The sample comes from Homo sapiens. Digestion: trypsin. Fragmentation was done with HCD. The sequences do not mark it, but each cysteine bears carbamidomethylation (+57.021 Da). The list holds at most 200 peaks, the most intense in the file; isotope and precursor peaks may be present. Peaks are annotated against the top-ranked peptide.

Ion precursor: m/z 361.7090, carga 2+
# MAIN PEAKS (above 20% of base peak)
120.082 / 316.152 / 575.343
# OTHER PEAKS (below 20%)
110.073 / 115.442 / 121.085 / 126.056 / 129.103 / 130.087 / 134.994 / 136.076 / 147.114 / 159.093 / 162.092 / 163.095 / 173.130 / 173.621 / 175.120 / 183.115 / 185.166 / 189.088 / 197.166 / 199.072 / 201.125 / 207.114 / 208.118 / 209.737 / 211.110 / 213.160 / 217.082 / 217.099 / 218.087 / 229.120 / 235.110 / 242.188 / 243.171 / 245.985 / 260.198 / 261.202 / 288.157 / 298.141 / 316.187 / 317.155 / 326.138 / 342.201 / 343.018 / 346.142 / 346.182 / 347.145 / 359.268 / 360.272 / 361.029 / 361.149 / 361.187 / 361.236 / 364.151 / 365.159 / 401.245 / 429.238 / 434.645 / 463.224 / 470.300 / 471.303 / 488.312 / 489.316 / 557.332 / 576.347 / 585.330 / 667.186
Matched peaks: 147.114 [y_1+ +K], 260.198 [y_2+ +L], 359.268 [y_3+ +V], 488.312 [y_4+ +E], 575.343 [y_5+ +S], 235.110 [b_2+ +FS], 364.151 [b_3+ +E], 463.224 [b_4+ +V], 129.103 [y_1-H2O+], 130.087 [y_1-NH3+], 242.188 [y_2-H2O+], 243.171 [y_2-NH3+], 470.300 [y_4-H2O+], 557.332 [y_5-H2O+], 217.099 [b_2-H2O+], 346.142 [b_3-H2O+], 207.114 [a_2+], 185.166 [internal VL-CO], 189.088 [internal SE-CO], 199.072 [internal SE-H2O], 201.125 [internal EV-CO], 211.110 [internal EV-H2O], 213.160 [internal VL], 217.082 [internal SE], 229.120 [internal EV], 298.141 [internal SEV-H2O], 316.152 [internal SEV], 429.238 [internal SEVL], 120.082 [imm(F)], 121.085 [imm(F) M+1], 208.118 [a_2+ M+1], 218.087 [internal SE M+1], 261.202 [y_2+ M+1], 317.155 [internal SEV M+1], 347.145 [b_3-H2O+ M+1], 360.272 [y_3+ M+1], 471.303 [y_4-H2O+ M+1], 489.316 [y_4+ M+1], 576.347 [y_5+ M+1]
ID: FSEVLK - possible; alternatively FSEVIK - possible
Neutral mass: 721.403 Da